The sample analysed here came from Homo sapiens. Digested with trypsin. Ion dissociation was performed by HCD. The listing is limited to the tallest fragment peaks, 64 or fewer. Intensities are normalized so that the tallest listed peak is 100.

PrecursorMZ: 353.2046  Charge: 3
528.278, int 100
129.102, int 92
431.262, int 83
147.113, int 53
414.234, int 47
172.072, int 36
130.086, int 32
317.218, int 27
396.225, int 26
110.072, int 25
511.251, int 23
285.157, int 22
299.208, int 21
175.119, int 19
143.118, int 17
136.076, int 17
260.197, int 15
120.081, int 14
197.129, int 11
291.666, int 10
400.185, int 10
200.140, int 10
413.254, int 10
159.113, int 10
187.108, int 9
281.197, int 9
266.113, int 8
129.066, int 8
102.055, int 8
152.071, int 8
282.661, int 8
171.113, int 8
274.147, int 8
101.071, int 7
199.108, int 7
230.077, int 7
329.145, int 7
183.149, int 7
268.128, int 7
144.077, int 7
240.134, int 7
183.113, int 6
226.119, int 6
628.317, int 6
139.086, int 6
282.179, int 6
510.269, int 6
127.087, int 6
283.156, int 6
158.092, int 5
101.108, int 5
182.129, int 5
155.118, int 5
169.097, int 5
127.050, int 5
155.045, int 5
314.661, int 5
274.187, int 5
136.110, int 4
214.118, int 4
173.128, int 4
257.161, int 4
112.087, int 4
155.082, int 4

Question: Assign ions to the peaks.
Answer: 147.11 = y1 +K, 260.20 = y2 +L, 317.22 = y3 +G, 159.11 = y3^2, 431.26 = y4 +N, 200.14 = b2 +KA, 299.21 = b3 +V, 413.25 = b4 +N, 528.28 = b5 +D, 129.10 = y1-18, 130.09 = y1-17, 414.23 = y4-17, 182.13 = b2-18, 183.11 = b2-17, 281.20 = b3-18, 282.18 = b3-17, 396.23 = b4-17, 510.27 = b5-18, 511.25 = b5-17, 101.11 = a1, 143.12 = int. AV-28, 144.08 = int. NG-28, 171.11 = int. AV, 172.07 = int. NG, 214.12 = int. VN, 230.08 = int. ND, 285.16 = int. AVN, 329.15 = int. VND, 400.19 = int. AVND

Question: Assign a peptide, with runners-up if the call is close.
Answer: KAVNDVNGLK
Match probability: 99%
Alternative assignments: none found

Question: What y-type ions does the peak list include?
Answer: y1, y2, y3 and y4.